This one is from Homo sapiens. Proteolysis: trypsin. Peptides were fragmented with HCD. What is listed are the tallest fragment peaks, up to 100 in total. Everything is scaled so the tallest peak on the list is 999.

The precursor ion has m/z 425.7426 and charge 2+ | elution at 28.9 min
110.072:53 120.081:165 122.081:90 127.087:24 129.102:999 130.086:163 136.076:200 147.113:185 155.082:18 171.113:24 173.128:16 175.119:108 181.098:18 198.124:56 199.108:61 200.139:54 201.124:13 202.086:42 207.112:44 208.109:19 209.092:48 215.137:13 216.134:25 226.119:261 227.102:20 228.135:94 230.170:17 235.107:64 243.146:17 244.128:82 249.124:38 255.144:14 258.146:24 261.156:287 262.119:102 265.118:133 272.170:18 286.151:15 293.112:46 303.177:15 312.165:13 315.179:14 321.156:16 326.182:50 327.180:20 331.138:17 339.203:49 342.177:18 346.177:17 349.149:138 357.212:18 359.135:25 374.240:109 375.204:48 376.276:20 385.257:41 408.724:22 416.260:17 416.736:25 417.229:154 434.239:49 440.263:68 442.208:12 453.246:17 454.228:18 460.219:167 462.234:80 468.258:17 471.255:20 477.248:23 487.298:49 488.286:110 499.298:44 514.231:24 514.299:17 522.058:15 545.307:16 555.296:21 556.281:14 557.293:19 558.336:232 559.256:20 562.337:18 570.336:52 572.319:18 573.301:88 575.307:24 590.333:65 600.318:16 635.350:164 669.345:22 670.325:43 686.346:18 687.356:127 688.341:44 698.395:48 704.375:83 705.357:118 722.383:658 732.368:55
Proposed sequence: KSFNLNK 0.99
Modifications: none; Neutral mass: 849.471 Da
Peak identities: y1 (147.11); y2 (261.16); y3 (374.24); y4 (488.29); y5 (635.35); y6 (722.38); b2 (216.13); b4 (477.25); b5 (590.33); b6 (704.38); y1-H2O (129.10); y1-NH3 (130.09); y2-H2O (243.15); y2-NH3 (244.13); y3-NH3 (357.21); y4-NH3 (471.26); y6-NH3 (705.36); b2-H2O (198.12); b2-NH3 (199.11); b3-NH3 (346.18); b4-NH3 (460.22); b5-H2O (572.32); b5-NH3 (573.30); b6-NH3 (687.36); a5 (562.34); precursor-H2O²⁺ (416.74); precursor-NH3²⁺ (417.23); int. NL-CO (200.14); int. SF-CO (207.11); int. NL (228.14); int. SF (235.11); int. FN (262.12); int. SFN-H2O (331.14); int. NLN (342.18); int. SFN (349.15); int. FNL (375.20); int. SFNL (462.23); imm. F (120.08)